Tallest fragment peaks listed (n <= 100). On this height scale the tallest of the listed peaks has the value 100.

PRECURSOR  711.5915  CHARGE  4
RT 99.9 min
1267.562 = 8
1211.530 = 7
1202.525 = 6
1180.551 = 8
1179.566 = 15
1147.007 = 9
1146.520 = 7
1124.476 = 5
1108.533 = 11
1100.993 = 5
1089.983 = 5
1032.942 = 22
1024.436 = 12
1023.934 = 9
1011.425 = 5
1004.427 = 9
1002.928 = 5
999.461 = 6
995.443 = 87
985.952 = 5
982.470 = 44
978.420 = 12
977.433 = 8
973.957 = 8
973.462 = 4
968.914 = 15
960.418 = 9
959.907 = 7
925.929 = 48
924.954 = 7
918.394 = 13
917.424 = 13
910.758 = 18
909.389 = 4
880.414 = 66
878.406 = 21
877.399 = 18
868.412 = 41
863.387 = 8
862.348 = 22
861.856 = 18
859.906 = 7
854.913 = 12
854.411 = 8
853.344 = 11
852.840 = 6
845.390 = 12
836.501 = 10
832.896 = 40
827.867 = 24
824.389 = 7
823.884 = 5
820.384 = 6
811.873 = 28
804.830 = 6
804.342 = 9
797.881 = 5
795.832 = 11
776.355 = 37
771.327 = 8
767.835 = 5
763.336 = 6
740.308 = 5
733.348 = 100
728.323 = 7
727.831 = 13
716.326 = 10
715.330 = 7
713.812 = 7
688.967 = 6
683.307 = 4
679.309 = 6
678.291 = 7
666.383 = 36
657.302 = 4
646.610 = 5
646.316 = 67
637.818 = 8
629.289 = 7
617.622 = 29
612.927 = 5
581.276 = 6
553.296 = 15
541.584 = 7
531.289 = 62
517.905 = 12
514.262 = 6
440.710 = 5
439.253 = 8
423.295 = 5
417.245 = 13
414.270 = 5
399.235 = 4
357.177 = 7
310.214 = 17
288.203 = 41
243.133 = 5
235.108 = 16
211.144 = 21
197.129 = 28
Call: IPVIENLGATLDQFDAIDFSDNEIR with a calcium ion in place of two protons (+37.947 Da); the site is not settled
Confidence: fairly confident, 90%
Source protein: U2 small nuclear ribonucleoprotein A' (SNRPA1, P09661) | Protein positions: 31-55 | Protein's organism: Homo sapiens
Peak assignments: 733.348: y6, 995.443: y8, 646.316: y5, 880.414: y7, 531.289: y4, 288.203: y2, 666.383: b6, 197.129: int PV, 1032.942: y18²⁺, 211.144: b2, 861.856: y14²⁺, 310.214: b3, 235.108: int FS, 968.914: y16²⁺, 553.296: int PVIEN, 1179.566: y10, 417.245: y3, 918.394: y15²⁺, 978.420: y8-NH3, 1024.436: y18-NH3²⁺, 853.344: y14-NH3²⁺, 795.832: y13-NH3²⁺, 1108.533: y9, 836.501: b8, 716.326: y6-NH3, 960.418: y16-NH3²⁺, 1004.427: y17²⁺, 804.342: y13²⁺, 1023.934: y18-H2O²⁺, 439.253: int PVIE, 863.387: y7-NH3, 977.433: y8-H2O, 1267.562: y22²⁺, 629.289: y5-NH3, 357.177: int IEN, 715.330: y6-H2O, 959.907: y16-H2O²⁺, 1146.520: y20²⁺, 514.262: y4-NH3, 581.276: y10-H2O²⁺, 1202.525: y21-NH3²⁺, 852.840: y14-H2O²⁺, 740.308: y12²⁺, 440.710: y7²⁺, 243.133: int IE, 423.295: b4, 399.235: y3-H2O, 909.389: y15-H2O²⁺

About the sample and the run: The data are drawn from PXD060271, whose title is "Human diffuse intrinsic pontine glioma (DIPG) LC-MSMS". The sample analysed here came from Homo sapiens. Digestion of the proteins employed trypsin. Fragmentation: HCD; instrument: Q Exactive HF.